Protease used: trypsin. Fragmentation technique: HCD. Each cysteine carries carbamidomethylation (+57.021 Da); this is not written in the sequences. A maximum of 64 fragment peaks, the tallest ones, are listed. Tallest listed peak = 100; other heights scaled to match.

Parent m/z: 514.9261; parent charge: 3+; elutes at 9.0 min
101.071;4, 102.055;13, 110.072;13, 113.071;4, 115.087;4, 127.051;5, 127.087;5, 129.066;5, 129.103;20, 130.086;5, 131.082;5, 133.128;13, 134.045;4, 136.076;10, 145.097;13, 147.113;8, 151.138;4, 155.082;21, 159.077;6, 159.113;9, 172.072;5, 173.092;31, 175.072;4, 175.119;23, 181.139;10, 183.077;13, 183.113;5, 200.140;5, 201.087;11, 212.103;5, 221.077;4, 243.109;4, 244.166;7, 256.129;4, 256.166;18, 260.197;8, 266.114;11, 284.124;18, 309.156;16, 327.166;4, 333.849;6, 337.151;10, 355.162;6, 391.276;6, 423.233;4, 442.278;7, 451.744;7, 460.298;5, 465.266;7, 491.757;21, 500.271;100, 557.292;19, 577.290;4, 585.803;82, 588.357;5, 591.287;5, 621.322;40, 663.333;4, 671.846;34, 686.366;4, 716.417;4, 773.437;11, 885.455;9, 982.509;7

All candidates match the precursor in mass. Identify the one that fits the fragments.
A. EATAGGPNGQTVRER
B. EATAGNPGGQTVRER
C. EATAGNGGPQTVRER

It's B: EATAGNPGGQTVRER. Compare the matched b and y ions: 7 for A, 9 for B and 7 for C.

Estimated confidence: very high
Annotated peaks:
m/z 175.119: y1
m/z 423.233: y7²⁺
m/z 451.744: y8²⁺
m/z 500.271: y9²⁺
m/z 557.292: y10²⁺
m/z 585.803: y11²⁺
m/z 621.322: y12²⁺
m/z 671.846: y13²⁺
m/z 201.087: b2
m/z 885.455: y8-NH3
m/z 982.509: y9-NH3
m/z 491.757: y9-NH3²⁺
m/z 577.290: y11-NH3²⁺
m/z 663.333: y13-NH3²⁺
m/z 183.077: b2-H2O
m/z 284.124: b3-H2O
m/z 355.162: b4-H2O
m/z 102.055: a1
m/z 173.092: a2
m/z 127.087: int. PG-CO
m/z 129.066: int. AG
m/z 155.082: int. PG
m/z 172.072: int. GN
m/z 212.103: int. NP
m/z 243.109: int. AGN
m/z 101.071: Q immonium